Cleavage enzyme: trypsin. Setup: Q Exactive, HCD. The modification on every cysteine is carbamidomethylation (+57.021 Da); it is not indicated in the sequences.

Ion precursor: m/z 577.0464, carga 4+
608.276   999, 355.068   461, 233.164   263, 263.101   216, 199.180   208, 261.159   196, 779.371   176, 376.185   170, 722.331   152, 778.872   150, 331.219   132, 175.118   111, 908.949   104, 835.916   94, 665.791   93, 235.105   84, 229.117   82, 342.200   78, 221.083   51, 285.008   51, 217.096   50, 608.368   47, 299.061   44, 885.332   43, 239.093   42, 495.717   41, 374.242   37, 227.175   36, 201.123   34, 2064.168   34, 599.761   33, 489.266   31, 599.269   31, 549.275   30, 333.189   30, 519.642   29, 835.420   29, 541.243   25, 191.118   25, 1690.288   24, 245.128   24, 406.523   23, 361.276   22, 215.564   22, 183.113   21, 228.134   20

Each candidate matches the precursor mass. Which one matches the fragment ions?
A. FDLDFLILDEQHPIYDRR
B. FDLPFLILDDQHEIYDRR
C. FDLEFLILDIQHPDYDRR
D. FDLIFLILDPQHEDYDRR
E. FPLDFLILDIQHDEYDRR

Option: D; peptide: FDLIFLILDPQHEDYDRR.

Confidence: secure
Labelled peaks: 175.118: y(1); 199.180: LI-CO internal; 201.123: DL-CO internal; 227.175: LI internal; 229.117: DL internal; 233.164: IF-CO internal; 235.105: a(2); 261.159: IF internal; 263.101: b(2); 331.219: y(2); 342.200: DLI internal; 374.242: LIF internal; 376.185: b(3); 489.266: b(4); 495.717: y(7)++; 599.269: y(9)-H2O++; 599.761: y(9)-NH3++; 608.276: y(9)++; 665.791: y(10)++; 722.331: y(11)++; 778.872: y(12)++; 779.371: y(12)++ M+1; 835.420: y(13)++; 908.949: y(14)++